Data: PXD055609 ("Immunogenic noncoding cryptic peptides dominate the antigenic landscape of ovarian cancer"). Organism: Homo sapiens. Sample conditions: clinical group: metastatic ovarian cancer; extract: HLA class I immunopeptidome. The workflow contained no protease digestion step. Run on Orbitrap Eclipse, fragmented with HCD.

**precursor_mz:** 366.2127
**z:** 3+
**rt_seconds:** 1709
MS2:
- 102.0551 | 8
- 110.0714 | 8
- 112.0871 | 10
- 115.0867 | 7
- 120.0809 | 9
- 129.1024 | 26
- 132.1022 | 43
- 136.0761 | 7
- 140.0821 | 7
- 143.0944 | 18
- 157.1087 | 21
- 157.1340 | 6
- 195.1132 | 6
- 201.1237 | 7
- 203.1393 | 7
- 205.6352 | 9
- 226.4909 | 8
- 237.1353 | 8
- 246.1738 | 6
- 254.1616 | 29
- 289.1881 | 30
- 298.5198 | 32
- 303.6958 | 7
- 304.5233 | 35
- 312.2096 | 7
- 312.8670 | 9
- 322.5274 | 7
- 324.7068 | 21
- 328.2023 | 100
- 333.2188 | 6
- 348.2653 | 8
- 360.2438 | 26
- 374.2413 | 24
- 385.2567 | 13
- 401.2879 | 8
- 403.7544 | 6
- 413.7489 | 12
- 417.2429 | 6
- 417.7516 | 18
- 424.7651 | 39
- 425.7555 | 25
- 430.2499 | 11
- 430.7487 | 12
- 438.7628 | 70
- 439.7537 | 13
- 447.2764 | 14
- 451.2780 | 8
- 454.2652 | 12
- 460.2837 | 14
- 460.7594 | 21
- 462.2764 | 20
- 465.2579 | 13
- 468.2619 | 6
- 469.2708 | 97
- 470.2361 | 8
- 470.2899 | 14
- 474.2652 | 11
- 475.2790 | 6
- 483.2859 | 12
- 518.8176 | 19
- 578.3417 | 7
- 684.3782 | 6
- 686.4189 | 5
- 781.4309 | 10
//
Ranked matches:
#1 RPPNLRGSSL (prob. 90%)
PTMs: none
Error: +1.3 ppm
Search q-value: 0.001
Measured neutral mass: 1095.616 Da
Assignments: 112.0871 R-NH3 immonium, 132.1022 y_1, 201.1237 y_2-H2O, 237.1353 b_2-NH3, 254.1616 b_2, 430.7487 b_8-H2O^2, 439.7537 b_8^2, 465.2579 b_4, 474.2652 b_9-H2O^2, 578.3417 b_5